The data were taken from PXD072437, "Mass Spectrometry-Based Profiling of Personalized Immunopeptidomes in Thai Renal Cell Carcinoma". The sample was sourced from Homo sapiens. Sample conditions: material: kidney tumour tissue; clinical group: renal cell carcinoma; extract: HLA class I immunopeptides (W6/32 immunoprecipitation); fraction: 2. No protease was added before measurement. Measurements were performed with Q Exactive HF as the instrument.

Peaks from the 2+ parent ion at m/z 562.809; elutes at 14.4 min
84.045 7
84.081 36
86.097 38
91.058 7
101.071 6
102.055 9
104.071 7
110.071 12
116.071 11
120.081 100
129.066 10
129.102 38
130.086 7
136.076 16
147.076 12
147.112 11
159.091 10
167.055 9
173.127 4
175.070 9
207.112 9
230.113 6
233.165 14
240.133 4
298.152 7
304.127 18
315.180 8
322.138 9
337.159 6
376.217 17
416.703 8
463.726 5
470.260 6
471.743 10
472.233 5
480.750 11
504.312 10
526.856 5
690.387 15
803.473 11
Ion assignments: 147.112 = y1, 376.217 = y3, 504.312 = y4, 690.387 = y5, 803.473 = y6, 175.070 = b2, 322.138 = b3, 129.102 = y1-H2O, 130.086 = y1-NH3, 304.127 = b3-H2O, 480.750 = b8-H2O++, 147.076 = a2, 230.113 = int. TQ, 315.180 = int. WK, 84.045 = immonium Q-NH3, 84.081 = immonium K-NH3, 86.097 = immonium L/I, 101.071 = immonium Q, 120.081 = immonium F, 159.091 = immonium W
Putative peptide: SSFLWKTQK - very strong, 99%
Elemental formula: C53H81N13O14 | Calculated mass: 1123.6026 Da | Bonds covered: 6 of 8 | Protein: Alpha-methylacyl-CoA racemase (AMACR, Q9UHK6) | Position in protein: 192-200 | Observed mass: 1123.603 Da | Order taken from the database: T7-Q8